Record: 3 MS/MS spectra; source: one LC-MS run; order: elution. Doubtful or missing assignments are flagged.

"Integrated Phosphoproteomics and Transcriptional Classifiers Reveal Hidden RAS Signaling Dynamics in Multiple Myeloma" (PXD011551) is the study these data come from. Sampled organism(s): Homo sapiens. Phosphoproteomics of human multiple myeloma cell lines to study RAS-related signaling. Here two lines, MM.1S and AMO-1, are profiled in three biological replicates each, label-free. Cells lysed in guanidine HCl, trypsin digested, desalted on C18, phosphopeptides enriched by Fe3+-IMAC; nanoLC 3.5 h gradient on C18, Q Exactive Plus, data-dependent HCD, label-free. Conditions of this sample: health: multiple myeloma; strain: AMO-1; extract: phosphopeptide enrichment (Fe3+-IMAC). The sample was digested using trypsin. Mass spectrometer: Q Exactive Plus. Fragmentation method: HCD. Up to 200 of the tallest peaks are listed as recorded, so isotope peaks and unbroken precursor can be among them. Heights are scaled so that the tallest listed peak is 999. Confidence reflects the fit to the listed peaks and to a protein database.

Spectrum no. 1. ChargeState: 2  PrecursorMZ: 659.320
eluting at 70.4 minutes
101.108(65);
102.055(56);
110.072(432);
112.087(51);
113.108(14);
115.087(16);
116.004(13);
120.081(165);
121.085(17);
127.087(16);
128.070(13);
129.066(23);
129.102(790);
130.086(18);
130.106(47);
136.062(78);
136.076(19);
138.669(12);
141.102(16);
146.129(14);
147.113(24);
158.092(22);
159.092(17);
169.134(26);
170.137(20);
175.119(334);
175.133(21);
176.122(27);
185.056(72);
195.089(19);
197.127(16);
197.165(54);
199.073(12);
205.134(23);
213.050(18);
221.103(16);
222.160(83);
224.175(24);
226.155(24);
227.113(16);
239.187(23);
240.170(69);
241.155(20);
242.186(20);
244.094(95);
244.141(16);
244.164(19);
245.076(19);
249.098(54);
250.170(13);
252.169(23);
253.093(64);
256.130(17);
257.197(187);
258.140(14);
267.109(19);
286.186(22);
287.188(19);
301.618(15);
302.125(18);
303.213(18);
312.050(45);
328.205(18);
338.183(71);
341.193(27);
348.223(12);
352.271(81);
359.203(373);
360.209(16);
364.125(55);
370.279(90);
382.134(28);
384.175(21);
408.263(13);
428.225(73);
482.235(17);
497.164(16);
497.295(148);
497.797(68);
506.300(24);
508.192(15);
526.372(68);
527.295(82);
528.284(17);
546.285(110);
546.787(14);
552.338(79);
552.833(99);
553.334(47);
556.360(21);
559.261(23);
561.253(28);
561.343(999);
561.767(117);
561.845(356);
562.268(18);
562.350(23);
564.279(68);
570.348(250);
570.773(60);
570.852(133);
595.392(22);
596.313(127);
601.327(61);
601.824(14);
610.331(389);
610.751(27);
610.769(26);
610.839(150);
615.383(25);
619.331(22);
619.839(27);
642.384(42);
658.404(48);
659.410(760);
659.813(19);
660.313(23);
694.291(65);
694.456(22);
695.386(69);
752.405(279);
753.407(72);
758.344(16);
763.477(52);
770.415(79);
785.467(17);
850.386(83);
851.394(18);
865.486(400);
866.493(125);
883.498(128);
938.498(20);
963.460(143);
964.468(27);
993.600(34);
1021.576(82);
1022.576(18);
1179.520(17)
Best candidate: KKLGVS(+79.97)VS(+79.97)PSR (prob. 0.98)
Bond coverage: 5 of 10; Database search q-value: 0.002; Protein: Zinc finger CCCH domain-containing protein 18 (ZC3H18, Q86VM9); Neutral mass: 1316.625 Da; Order taken from the database: G4-V5, S6-S8, P9-S10
What each peak is: parent-H3PO4++ (610.331), y3 (359.203), y1 (175.119), b2 (257.197), y9-H3PO4 (963.460), y10-H3PO4++ (546.285), b3 (370.279), y8-H3PO4 (850.386), y5-H3PO4 (527.295), b3-H2O (352.271), y4-H3PO4 (428.225), b6-H2O++ (338.183), b2-NH3 (240.170), b5 (526.372), y6-H3PO4 (694.291), a1 (101.108), internal-VS(+79.97)P (364.125), imm R-NH3 (112.087), y9-H3PO4 iso1 (964.468), y3-H2O (341.193), y1 iso1 (176.122), b2-H2O (239.187), y1-NH3 (158.092), b6-H3PO4 (595.392), b7-H3PO4 (694.456), y8-H3PO4 iso1 (851.394), y9-H3PO4++ (482.235), y3 iso1 (360.209), y2-H2O (244.141), y4-H2O (508.192), y10-H3PO4++ iso1 (546.787)

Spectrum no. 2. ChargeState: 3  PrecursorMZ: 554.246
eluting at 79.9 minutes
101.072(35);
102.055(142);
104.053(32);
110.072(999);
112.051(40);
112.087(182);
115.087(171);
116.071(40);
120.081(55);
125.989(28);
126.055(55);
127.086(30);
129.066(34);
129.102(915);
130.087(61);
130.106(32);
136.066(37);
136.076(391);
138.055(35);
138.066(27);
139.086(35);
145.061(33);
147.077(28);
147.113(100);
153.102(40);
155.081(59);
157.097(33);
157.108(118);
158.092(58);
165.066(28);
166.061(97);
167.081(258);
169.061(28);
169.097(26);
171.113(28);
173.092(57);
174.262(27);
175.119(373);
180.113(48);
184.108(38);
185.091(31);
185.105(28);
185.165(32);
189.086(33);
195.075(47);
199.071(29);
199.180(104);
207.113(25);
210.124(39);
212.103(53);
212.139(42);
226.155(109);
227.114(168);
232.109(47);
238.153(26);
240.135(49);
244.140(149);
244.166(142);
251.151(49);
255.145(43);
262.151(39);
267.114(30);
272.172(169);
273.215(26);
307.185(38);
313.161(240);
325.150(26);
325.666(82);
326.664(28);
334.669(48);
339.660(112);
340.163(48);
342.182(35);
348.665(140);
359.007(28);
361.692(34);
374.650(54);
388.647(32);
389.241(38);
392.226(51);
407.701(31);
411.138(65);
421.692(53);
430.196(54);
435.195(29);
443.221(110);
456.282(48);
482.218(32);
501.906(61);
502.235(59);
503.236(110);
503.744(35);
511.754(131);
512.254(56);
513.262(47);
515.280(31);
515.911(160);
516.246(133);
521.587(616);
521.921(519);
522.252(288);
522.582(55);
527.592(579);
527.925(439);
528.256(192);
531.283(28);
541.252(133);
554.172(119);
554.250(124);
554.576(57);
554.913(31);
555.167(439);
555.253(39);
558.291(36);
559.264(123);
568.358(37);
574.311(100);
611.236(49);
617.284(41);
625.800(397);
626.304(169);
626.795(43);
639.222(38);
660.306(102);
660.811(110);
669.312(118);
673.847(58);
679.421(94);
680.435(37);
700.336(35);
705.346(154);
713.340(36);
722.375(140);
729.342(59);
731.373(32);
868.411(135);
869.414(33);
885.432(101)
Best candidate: SRS(+79.97)PMHYMYRPR (prob. 0.99)
Bond coverage: 7 of 11; Protein: Zinc finger protein 638 (ZNF638, Q14966); Neutral mass: 1659.716 Da; Order taken from the database: S1-R2, P4-M5, M8-R10
What each peak is: imm H (110.072), parent-H3PO4+++ (521.587), parent-H3PO4+++ iso1 (521.921), y9++ (625.800), imm Y (136.076), y1 (175.119), parent-H3PO4+++ iso2 (522.252), b3-H3PO4 (313.161), imm R-NH3 (112.087), y9++ iso1 (626.304), y2 (272.172), b2-NH3 (227.114), y5-NH3 (705.346), b2 (244.140), y5 (722.375), y6-NH3 (868.411), b5-H3PO4 (541.252), y7++ (511.754), y1-H2O (157.108), b6-H3PO4++ (339.660), y7-NH3++ (503.236), y6++ (443.221), y10-H3PO4++ iso1 (660.811), y10-H3PO4++ (660.306), y6 (885.432), y4-NH3 (574.311), b3 (411.138), y1-NH3 (158.092), y7++ iso1 (512.254), parent-H3PO4+++ iso3 (522.582), a5 (611.236), b6-H3PO4++ iso1 (340.163), y2-NH3 (255.145), y9-NH3++ (617.284), b5 (639.222), y5++ (361.692), y6-NH3 iso1 (869.414), imm M (104.053), b6++ (388.647)

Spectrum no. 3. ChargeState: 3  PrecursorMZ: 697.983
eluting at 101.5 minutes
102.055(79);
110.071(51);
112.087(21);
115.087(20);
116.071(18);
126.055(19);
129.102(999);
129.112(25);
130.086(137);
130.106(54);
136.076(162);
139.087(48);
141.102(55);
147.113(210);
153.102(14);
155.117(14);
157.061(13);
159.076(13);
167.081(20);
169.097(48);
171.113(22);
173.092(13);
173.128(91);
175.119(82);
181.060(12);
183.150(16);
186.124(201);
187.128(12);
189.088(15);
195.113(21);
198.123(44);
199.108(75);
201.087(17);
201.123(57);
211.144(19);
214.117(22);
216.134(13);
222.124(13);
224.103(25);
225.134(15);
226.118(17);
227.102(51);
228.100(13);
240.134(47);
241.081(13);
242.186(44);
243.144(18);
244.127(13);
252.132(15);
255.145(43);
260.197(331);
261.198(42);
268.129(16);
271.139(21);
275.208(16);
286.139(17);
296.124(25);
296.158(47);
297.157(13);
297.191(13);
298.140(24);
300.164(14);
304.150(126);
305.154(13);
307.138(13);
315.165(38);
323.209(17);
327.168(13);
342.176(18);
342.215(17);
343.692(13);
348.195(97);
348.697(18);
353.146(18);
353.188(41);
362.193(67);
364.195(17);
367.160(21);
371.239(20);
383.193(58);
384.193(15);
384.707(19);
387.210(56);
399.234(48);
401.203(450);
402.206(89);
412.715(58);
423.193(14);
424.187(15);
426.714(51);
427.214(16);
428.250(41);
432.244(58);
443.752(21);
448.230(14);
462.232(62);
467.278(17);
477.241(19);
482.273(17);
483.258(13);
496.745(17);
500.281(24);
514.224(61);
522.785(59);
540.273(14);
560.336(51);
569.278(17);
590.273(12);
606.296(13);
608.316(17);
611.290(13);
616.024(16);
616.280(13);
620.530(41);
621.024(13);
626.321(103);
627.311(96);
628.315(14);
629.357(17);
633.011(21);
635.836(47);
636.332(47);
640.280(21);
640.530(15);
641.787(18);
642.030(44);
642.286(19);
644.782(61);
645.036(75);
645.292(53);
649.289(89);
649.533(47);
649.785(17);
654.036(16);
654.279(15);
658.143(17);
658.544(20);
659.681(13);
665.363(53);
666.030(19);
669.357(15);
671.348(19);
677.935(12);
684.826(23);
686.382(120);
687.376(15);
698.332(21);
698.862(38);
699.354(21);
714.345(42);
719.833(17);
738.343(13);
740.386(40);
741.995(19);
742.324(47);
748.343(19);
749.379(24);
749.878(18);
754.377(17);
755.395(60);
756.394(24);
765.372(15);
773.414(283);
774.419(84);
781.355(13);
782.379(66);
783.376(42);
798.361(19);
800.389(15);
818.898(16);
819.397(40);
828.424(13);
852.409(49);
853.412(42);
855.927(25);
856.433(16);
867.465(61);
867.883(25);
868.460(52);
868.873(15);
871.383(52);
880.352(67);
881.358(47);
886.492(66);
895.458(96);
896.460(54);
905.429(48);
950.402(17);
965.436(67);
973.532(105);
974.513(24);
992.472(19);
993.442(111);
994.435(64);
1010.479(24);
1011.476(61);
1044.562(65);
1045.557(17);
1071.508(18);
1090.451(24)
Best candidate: GKGGVTGS(+79.97)PEASISGS(+79.97)KGDLK (prob. 0.80) or GKGGVTGS(+79.97)PEASIS(+79.97)GSKGDLK (prob. 0.15)
Same sequence; the site is what is uncertain.
Protein: Neuroblast differentiation-associated protein AHNAK (AHNAK, Q09666); Neutral mass: 2090.927 Da
What each peak is, assuming the first: y1-H2O (129.102), internal-EASI (401.203), y2 (260.197), y8-H3PO4 (773.414), y1 (147.113), b2 (186.124), y1-NH3 (130.086), y7-H3PO4 (686.382), y10-H3PO4 (973.532), b8-H3PO4 (626.321), internal-EASI iso1 (402.206), y8-H3PO4 iso1 (774.419), imm E (102.055), b9-H3PO4++ (362.193), y9-H3PO4 (886.492), y11-H3PO4 (1044.562), b11-H3PO4++ (462.232), y11-H3PO4++ (522.785), y4 (432.244), y8-H3PO4++ (387.210), y1-H2O iso1 (130.106), y8 (871.383), y5 (560.336), b10-H3PO4++ (426.714), b2-NH3 (169.097), b5 (399.234), y13-H3PO4++ (635.836), y13-H3PO4++ iso1 (636.332), y2-H2O (242.186), y2 iso1 (261.198), internal-GGVT (315.165), b19-H3PO4++ (867.883), b6 (500.281), b12-H2O (1090.451), b12-H3PO4 (1010.479), internal-PEA (298.140), y13++ (684.826), internal-GGV (214.117), y9-H3PO4++ (443.752), a5 (371.239), y16-H3PO4++ (798.361), y10 (1071.508), b3 (243.144), internal-KGGV (342.215), y6-H3PO4 (629.357), b6-H2O (482.273), b10 (950.402), internal-GDL (286.139), y11-H3PO4 iso1 (1045.557), b3-NH3 (226.118), b10-H3PO4++ iso1 (427.214), b3-H2O (225.134), b7-NH3 (540.273), b4 (300.164), b6-NH3 (483.258), y7-H3PO4++ (343.692), b2 iso1 (187.128)